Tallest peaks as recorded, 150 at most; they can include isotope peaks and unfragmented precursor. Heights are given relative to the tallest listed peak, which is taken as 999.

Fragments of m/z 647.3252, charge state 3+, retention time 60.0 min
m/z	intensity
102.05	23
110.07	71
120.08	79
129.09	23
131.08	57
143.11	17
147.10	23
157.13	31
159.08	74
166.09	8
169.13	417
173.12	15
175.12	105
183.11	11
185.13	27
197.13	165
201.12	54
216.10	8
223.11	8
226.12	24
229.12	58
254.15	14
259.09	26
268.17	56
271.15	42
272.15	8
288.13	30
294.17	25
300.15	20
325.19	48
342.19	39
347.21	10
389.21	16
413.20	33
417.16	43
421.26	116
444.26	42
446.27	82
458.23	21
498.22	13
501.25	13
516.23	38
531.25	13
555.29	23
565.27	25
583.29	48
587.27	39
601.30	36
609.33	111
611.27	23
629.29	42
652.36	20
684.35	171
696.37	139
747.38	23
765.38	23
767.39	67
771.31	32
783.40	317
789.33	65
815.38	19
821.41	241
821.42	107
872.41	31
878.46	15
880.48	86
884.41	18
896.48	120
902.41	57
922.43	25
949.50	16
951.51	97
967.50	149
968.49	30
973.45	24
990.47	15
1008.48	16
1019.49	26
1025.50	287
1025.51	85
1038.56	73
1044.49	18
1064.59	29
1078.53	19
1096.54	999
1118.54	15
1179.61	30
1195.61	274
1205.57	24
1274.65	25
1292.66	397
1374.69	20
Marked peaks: 102.05 imm. E, 131.08 a2, 159.08 b2, 175.12 y1, 300.15 internal EVA, 417.16 b4, 446.27 y4, 498.22 b5-H2O, 516.23 b5, 587.27 b6, 609.33 y5, 696.37 y6, 765.38 y7-H2O, 771.31 b8-H2O, 783.40 y7, 789.33 b8, 884.41 b9-H2O, 896.48 y8, 902.41 b9, 973.45 b10, 1038.56 y10, 1044.49 b11
Best candidate: SAEEVASDIAALSSYGTIR
Confidence: very strong, 99%
Modifications: none; Molecular formula: C82H134N22O32; Theoretical neutral mass: 1938.9535 Da; Matched intensity: 22%; Bond coverage: 13 of 18; Order not fixed by the main ion series: S1-A2, S7-D8, G16-I18
Probable co-eluting peptide: IDIAIDSTGIFK (2+), giving 229.12 b2, 652.36 y6, 767.39 y7, 880.48 y8, 951.51 y9, 1064.59 y10

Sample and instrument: The digestion used trypsin.